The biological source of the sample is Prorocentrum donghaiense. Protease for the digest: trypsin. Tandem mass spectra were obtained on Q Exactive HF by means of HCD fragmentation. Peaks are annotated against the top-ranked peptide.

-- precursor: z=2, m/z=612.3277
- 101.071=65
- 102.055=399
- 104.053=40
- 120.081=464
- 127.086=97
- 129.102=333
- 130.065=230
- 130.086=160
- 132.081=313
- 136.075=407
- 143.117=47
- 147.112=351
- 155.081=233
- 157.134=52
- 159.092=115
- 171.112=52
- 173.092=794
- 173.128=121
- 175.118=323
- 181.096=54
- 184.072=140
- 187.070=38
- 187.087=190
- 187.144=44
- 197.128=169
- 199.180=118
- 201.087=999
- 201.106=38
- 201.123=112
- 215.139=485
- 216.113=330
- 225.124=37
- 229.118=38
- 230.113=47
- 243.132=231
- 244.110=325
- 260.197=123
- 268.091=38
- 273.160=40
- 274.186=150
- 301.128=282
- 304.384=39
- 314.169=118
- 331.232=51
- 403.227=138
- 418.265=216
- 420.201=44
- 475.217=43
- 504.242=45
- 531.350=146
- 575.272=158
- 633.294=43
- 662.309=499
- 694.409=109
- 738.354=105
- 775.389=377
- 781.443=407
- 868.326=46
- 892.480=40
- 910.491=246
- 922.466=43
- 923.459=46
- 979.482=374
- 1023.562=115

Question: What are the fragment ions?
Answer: E immonium 102.06 | y1-H2O 129.10 | y1-NH3 130.09 | Y immonium 136.08 | y1 147.11 | a2 173.09 | b2 201.09 | y2 260.20 | b3 314.17 | y3 331.23 | y4 418.27 | y5 531.35 | y6 694.41 | y7 781.44 | y8-H2O 892.48 | y8 910.49 | y9 1023.56

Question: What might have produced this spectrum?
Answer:
1. AELESYISAIK: 99%